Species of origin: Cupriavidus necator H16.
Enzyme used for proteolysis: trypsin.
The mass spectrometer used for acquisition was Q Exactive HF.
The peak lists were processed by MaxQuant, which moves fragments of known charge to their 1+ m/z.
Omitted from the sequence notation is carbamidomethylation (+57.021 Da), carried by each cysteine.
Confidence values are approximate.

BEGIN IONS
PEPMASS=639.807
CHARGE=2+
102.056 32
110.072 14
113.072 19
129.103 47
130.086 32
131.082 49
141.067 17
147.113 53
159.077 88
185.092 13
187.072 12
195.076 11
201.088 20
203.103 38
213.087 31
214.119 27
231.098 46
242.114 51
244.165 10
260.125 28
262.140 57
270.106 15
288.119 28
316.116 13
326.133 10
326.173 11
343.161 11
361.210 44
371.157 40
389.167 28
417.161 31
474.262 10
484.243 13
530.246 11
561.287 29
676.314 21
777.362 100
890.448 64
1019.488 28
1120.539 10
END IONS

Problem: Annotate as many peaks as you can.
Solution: imm. E (102.06) | y1-18 (129.10) | y1-17 (130.09) | a2 (131.08) | b2-18 (141.07) | y1 (147.11) | b2 (159.08) | int. DA (187.07) | int. AE (201.09) | int. TE-28 (203.10) | int. TE-18 (213.09) | int. TE (231.10) | b3-18 (242.11) | b3 (260.13) | y2 (262.14) | int. GTE-18 (270.11) | int. GTE (288.12) | int. DAE (316.12) | y3 (361.21) | b4-18 (371.16) | b4 (389.17) | int. TDAE (417.16) | b5-18 (484.24) | y5 (561.29) | y6 (676.31) | y7 (777.36) | y8 (890.45) | y9 (1019.49) | y10 (1120.54)

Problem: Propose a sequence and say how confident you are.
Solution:
* TGTEITDAEVDK, confident